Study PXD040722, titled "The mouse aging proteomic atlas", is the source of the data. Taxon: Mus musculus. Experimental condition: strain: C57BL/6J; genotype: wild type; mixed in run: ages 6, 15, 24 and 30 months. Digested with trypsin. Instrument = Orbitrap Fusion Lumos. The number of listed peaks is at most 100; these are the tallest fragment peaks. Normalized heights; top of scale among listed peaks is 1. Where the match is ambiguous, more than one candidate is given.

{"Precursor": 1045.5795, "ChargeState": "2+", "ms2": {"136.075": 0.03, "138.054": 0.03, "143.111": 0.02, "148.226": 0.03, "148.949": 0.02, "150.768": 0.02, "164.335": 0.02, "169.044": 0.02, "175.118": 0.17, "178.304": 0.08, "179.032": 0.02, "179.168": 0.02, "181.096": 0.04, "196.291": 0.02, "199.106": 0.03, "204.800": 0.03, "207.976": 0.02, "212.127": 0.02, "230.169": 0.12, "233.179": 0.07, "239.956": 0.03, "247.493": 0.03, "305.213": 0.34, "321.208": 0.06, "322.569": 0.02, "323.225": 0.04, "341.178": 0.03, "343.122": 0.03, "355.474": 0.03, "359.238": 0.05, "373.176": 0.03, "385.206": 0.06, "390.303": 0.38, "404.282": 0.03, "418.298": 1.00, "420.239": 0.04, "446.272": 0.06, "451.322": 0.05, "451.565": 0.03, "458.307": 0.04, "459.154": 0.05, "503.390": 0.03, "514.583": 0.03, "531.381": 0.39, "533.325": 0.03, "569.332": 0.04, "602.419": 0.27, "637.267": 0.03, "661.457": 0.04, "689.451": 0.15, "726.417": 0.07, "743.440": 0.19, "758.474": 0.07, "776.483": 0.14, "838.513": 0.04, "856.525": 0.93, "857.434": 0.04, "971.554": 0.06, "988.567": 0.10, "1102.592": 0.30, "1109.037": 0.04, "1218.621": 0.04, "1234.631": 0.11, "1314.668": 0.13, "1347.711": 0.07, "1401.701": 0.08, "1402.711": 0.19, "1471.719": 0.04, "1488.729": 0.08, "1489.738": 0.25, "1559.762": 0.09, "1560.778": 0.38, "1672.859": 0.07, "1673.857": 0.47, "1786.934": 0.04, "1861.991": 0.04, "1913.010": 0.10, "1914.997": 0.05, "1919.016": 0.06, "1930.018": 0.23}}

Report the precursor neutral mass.
The m/z less the proton mass (1.00728), all multiplied by 2, is 2089.144 Da.

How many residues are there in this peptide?
It contains 17 residues.

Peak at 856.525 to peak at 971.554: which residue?
Difference 115.029, in line with aspartate (D) (residue mass 115.027).

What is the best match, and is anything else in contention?
[+304.2071]-IIASSPDMDLPTVSALR
Posterior probability: 0.99

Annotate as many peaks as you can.
175.118 -> y1, 181.096 -> internal-PT-H2O, 199.106 -> internal-PT, 305.213 -> tag ion, 359.238 -> y3, 385.206 -> internal-PTVS, 390.303 -> a1, 418.298 -> b1, 446.272 -> y4, 459.154 -> internal-PDMD, 503.390 -> a2, 531.381 -> b2, 569.332 -> internal-PTVSAL, 602.419 -> b3, 661.457 -> a4, 689.451 -> b4, 726.417 -> y7-NH3, 743.440 -> y7, 758.474 -> b5-H2O, 776.483 -> b5, 838.513 -> y8-H2O, 856.525 -> y8, 971.554 -> y9, 988.567 -> b7, 1102.592 -> y10, 1234.631 -> b9, 1314.668 -> y12, 1347.711 -> b10, 1401.701 -> y13, 1471.719 -> y14-NH3, 1488.729 -> y14, 1559.762 -> y15, 1672.859 -> y16

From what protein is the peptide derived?
Pyrroline-5-carboxylate reductase 2 (Pycr2, Q922Q4), residues 30 to 46.

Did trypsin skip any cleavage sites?
No, none.

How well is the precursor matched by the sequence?
The mass error is +1.5 ppm, as the calculated m/z is 1045.5780.